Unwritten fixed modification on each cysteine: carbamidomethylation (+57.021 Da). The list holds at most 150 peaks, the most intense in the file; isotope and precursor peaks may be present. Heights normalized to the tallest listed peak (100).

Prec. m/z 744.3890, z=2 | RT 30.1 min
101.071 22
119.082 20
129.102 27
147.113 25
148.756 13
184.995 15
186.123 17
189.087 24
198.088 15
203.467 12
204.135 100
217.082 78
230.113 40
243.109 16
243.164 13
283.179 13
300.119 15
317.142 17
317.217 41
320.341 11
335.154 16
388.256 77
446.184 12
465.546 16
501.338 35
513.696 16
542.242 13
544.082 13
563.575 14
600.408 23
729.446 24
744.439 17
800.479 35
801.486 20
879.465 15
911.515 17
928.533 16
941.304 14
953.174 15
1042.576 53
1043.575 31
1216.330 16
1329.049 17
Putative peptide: TDTQNQAEVIALGK
How sure: very high, 99%
Elemental formula: C62H106N18O24 | Intensity explained: 71% | Neutral mass: 1486.763 Da | Specificity: one end was not made by the enzyme | Order taken from the database: T1-D2, T3-Q4
Ion assignments: 101.071 Imm-Q, 129.102 y(1)-H2O, 147.113 y(1), 186.123 y(2)-H2O, 189.087 a(2), 204.135 y(2), 217.082 b(2), 230.113 int(TQ), 243.109 int(QN), 300.119 b(3)-H2O, 317.217 y(3), 388.256 y(4), 446.184 b(4), 501.338 y(5), 600.408 y(6), 729.446 y(7), 800.479 y(8), 801.486 y(8) iso1, 911.515 y(9)-NH3, 928.533 y(9), 1042.576 y(10), 1043.575 y(10) iso1

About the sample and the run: Digestion: trypsin. The instrument was Q Exactive HF, and the fragmentation method was HCD.